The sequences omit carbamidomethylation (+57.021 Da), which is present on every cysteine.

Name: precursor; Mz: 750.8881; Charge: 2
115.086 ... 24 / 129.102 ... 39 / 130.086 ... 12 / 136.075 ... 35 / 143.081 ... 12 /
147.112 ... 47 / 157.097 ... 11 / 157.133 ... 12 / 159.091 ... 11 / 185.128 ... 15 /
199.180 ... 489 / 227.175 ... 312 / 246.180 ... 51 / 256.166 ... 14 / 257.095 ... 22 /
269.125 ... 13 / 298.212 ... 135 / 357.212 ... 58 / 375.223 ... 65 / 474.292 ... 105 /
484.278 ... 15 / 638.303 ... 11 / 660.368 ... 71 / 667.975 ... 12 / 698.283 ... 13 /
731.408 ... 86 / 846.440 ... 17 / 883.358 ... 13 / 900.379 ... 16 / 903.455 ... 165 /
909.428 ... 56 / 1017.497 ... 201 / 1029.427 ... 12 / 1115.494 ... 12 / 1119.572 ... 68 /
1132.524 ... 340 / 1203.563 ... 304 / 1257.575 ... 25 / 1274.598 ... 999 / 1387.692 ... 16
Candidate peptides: no peptide assigned
Measured neutral mass: 1499.762 Da

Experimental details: Digestion of the proteins employed trypsin. The mass spectrometer used for acquisition was Orbitrap Fusion Lumos. Where isotope peaks gave a fragment's charge, it was converted to its singly charged m/z.